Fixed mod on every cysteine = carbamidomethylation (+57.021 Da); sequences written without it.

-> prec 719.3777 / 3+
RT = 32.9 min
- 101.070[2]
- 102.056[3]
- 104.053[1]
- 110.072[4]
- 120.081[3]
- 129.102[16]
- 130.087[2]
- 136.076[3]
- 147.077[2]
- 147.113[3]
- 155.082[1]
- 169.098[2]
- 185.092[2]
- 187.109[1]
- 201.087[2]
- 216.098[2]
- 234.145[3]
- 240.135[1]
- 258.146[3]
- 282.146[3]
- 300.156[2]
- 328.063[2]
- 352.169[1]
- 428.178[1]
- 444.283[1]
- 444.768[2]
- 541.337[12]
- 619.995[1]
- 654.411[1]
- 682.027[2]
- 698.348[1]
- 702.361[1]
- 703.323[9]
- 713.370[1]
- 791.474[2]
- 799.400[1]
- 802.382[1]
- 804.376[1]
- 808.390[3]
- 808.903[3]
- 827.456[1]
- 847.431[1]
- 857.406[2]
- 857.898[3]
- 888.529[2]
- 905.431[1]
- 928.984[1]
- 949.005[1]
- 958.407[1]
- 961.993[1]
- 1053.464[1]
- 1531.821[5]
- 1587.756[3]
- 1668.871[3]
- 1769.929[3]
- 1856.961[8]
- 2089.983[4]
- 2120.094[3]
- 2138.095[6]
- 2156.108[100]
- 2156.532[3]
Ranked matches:
1. (ac)-ASVSTHGNQEKSPHLPPLSK: almost certain
Precursor mass error: +4.2 ppm
Intensity explained: 73%
Bonds covered: 14 of 19
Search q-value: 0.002
Protein match: OCIA domain-containing protein 2 (Ociad2, Q9D8W7)
Observed mass: 2155.111 Da
Order not shown by the fragments: A1-S2, G7-E10, K11-S12
Fragment matches: 147.113 (y1); 234.145 (y2); 444.283 (y4); 541.337 (y5); 654.411 (y6); 791.474 (y7); 888.529 (y8); 444.768 (y8++); 1531.821 (y14); 1668.871 (y15); 1769.929 (y16); 1856.961 (y17); 928.984 (y17++); 201.087 (b2); 300.156 (b3); 1053.464 (b10); 808.390 (b15++); 905.431 (b17++); 961.993 (b18++); 129.102 (y1-H2O); 130.087 (y1-NH3); 282.146 (b3-H2O); 799.400 (b15-H2O++); 713.370 (p-H2O+++); 2156.108 (p); 101.070 (imm Q); 102.056 (imm E); 110.072 (imm H)

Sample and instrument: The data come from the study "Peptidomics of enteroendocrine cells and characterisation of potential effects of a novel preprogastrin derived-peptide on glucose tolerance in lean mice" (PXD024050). The sample derives from Mus musculus. No protease digestion was performed before the peptides were measured. The instrument used was Q Exactive.